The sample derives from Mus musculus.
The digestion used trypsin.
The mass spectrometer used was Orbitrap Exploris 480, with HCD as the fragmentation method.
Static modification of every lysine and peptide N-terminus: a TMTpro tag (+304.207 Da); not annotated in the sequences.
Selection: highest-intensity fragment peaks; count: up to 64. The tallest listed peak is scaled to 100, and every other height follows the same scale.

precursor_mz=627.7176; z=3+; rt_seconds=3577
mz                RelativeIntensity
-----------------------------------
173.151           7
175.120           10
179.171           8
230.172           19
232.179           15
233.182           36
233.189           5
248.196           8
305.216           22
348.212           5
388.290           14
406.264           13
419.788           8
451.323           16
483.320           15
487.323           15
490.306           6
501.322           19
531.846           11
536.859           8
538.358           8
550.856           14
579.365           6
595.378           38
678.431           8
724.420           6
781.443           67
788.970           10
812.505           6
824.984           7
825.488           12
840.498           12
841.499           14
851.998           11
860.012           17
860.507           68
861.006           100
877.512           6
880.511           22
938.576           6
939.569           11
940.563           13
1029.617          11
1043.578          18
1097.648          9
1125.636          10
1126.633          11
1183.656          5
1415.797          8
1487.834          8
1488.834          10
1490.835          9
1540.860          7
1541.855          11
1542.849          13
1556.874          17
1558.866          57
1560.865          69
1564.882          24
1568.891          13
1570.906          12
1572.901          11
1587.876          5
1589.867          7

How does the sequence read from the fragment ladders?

The precursor ion (m/z 627.7176, charge 3+) has a neutral mass of 1880.131 Da.

With water plus a proton (19.018) as the starting point, the y ladder from the C-terminus reads:
y1 451.323: +432.305 = K(+304.21)
y2 538.358: +87.035 = S
y3 595.378: +57.020 = G
y4 724.420: +129.042 = E
y5 781.443: +57.023 = G
y6 880.511: +99.068 = V
y7 1043.578: +163.067 = Y
Beyond the last y ion, up to the whole peptide (MH+): 837.56 = a gap that may be K(+304.21) + T, after taking off the terminal +304.21 (this step gives no order)

Partial sequence: <837.56>YVGEGSK.

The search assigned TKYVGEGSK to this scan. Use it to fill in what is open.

Gap 837.56 -> [TMTpro]-TK[TMTpro] (837.557)
Whole peptide: calculated 1880.119 Da, measured 1880.131.

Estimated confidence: firm
Fragment annotation:
  305.216 whole tag
  406.264 b1
  419.788 b2^2+
  451.323 y1
  501.322 b3^2+
  538.358 y2
  550.856 b4^2+
  579.365 b5^2+
  595.378 y3
  724.420 y4
  781.443 y5
  880.511 y6
  1043.578 y7